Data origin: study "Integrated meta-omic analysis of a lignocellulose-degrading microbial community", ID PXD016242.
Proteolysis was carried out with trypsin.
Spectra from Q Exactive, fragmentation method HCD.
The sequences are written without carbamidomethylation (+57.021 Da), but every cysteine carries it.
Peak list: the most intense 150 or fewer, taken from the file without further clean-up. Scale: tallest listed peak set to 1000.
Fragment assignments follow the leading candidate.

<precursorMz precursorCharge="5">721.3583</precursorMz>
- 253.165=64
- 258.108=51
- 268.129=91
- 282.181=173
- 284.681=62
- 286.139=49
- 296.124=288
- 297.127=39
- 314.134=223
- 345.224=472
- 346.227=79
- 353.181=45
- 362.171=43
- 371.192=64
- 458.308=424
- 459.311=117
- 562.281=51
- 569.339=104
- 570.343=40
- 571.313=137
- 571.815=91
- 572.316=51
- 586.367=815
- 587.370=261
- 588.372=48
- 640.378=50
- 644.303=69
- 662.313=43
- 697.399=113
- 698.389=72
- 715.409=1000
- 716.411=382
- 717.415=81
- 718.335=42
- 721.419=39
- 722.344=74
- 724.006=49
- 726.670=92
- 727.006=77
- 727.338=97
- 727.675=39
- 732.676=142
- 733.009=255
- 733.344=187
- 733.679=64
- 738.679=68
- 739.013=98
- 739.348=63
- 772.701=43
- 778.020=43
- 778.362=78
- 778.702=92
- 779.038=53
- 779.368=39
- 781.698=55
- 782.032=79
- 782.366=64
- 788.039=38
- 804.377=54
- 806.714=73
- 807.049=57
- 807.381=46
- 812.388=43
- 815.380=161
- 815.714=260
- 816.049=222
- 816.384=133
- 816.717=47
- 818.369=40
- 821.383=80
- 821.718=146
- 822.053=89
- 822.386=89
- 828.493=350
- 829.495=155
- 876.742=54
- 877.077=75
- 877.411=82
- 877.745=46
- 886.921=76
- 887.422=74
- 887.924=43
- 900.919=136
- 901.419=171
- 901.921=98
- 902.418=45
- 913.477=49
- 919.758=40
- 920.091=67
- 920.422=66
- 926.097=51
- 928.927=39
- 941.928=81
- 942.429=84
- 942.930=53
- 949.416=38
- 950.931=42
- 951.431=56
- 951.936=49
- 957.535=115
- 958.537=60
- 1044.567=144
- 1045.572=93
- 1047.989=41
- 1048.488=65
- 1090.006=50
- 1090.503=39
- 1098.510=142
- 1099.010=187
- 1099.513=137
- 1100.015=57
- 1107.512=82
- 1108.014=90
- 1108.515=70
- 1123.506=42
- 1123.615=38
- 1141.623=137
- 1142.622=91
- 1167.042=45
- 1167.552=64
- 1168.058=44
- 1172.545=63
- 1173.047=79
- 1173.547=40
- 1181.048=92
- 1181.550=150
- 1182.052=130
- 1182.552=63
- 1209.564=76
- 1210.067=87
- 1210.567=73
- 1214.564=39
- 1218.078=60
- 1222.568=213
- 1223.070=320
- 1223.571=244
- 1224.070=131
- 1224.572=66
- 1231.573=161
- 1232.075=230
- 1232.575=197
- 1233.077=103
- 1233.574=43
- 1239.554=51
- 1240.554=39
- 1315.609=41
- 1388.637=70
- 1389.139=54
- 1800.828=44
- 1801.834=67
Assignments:
ion	m/z
y6	715.409
y5	586.367
y3	345.224
y4	458.308
y6 13C	716.411
y7	828.493
b22-H2O++ 13C	1223.070
PSE-H2O internal	296.124
y5 13C	587.370
b22-H2O++ 13C2	1223.571
b22++ 13C	1232.075
PSE internal	314.134
b22-H2O++	1222.568
b22++ 13C2	1232.575
b20-H2O++ 13C	1099.010
b3-H2O	282.181
b15++ 13C	901.419
b22++	1231.573
y7 13C	829.495
b21++ 13C	1181.550
b22+++ 13C	821.718
y9	1044.567
b20-H2O++	1098.510
y10	1141.623
b20-H2O++ 13C2	1099.513
y10++	571.313
b15++	900.919
b22-H2O++ 13C3	1224.070
b21++ 13C2	1182.052
y4 13C	459.311
y8	957.535
y6-H2O	697.399
y5-NH3	569.339
b22++ 13C3	1233.077
b15++ 13C2	901.921
b20+++ 13C	739.013
y9 13C	1045.572
b21++	1181.048
y10 13C	1142.622
y10++ 13C	571.815
TPS-H2O internal	268.129
b20++ 13C	1108.014
b22+++ 13C2	822.053
b22+++ 13C3	822.386
b20++	1107.512
y6 13C2	717.415
b22+++	821.383
y3 13C	346.227
b21-NH3++ 13C	1173.047
y6-NH3	698.389
b20++ 13C2	1108.515
b20+++	738.679
b15 13C	1801.834
b19-H2O++ 13C	1048.488
IEQ internal	371.192
b21-NH3++	1172.545
b20+++ 13C2	739.348
b21++ 13C3	1182.552
y8 13C	958.537
b20-H2O++ 13C3	1100.015
EQ internal	258.108
b5	562.281
y10++ 13C2	572.316
TPS internal	286.139
y5 13C2	588.372
IEQ-H2O internal	353.181
b15++ 13C3	902.418
b15	1800.828
VFD internal	362.171
b19-H2O++	1047.989
y5-NH3 13C	570.343
b21-NH3++ 13C2	1173.547
PSE-H2O internal 13C	297.127
y10-H2O	1123.615
Proposed sequence: LSVFDPNKEYEFHGHPGGTTFTPSEIEQILRG (highly likely)
PTMs: none | Formula: C163H240N42O51 | Theoretical neutral mass: 3601.7478 Da | Share of listed intensity explained: 67% | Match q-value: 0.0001 | Stretches of unproven order: L1-D5, P6-H15, P16-T20, L30-G32